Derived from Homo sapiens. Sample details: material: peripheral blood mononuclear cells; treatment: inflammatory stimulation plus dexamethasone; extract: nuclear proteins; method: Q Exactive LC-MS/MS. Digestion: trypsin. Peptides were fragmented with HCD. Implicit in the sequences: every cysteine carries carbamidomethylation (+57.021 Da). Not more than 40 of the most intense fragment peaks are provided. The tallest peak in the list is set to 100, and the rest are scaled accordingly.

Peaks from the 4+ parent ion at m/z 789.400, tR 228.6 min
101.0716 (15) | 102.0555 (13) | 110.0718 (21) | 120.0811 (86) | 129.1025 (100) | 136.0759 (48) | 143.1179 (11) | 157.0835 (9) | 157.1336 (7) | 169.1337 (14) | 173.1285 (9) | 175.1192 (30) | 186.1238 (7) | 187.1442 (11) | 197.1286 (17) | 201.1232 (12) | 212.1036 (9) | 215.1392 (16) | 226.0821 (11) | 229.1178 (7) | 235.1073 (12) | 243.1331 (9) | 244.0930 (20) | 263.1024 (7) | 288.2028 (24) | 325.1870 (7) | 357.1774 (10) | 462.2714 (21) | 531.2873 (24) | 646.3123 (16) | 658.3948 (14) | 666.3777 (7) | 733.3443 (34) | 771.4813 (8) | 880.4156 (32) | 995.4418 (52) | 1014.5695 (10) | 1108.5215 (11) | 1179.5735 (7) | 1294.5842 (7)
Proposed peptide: GYKIPVIENLGATLDQFDAIDFSDNEIR picked at isotope +1 - probable
Mods: none
Elemental formula: C141H217N35O47
Bonds covered: 14 of 27
From protein: U2 small nuclear ribonucleoprotein A' (SNRPA1, P09661)
Position in protein: 28-55
Explained peaks:
101.0716 → imm. Q
102.0555 → imm. E
120.0811 → imm. F
136.0759 → imm. Y
169.1337 → int PV-CO
175.1192 → y1
187.1442 → int TL-CO
197.1286 → int PV
201.1232 → int LD-CO
215.1392 → int TL
226.0821 → int EN-H2O
229.1178 → int LD
235.1073 → int FS
243.1331 → int IE
244.0930 → int EN
263.1024 → int FD
288.2028 → y2
357.1774 → int IEN
462.2714 → b4
531.2873 → y4
646.3123 → y5
658.3948 → b6
666.3777 → int PVIENL
733.3443 → y6
771.4813 → b7
880.4156 → y7
995.4418 → y8
1014.5695 → b9
1108.5215 → y9
1179.5735 → y10
1294.5842 → y11